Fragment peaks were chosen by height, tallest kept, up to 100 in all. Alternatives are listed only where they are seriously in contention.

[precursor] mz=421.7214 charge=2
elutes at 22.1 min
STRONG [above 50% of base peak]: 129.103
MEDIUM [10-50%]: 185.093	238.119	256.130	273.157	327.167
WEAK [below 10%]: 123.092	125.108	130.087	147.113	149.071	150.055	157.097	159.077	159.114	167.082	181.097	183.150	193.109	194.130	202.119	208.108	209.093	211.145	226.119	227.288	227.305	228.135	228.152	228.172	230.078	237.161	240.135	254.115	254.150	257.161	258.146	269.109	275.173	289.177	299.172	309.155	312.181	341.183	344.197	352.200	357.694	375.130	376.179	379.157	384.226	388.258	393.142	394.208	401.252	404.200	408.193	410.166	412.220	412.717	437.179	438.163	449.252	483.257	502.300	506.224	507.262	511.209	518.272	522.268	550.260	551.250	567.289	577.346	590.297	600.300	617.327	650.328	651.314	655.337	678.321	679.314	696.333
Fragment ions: 147.113 y1, 275.173 y2, 388.258 y3, 502.300 y4, 617.327 y5, 357.694 y6²⁺, 226.119 b2, 696.333 b6, 129.103 y1-H2O, 130.087 y1-NH3, 257.161 y2-H2O, 258.146 y2-NH3, 600.300 y5-NH3, 208.108 b2-H2O, 209.093 b2-NH3, 437.179 b4-H2O, 438.163 b4-NH3, 550.260 b5-H2O, 551.250 b5-NH3, 678.321 b6-H2O, 412.717 parent-H2O²⁺
Interpretation: QPDNLQK
Estimated confidence: 0.99
Not ruled out: none in contention

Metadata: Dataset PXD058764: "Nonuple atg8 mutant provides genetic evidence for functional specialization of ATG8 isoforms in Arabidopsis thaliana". The sample originates from Arabidopsis thaliana. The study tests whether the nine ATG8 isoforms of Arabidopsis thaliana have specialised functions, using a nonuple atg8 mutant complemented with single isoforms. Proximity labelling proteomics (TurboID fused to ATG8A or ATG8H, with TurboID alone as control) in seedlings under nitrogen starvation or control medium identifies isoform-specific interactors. Digest: trypsin. Instrument: Orbitrap Exploris 480, HCD.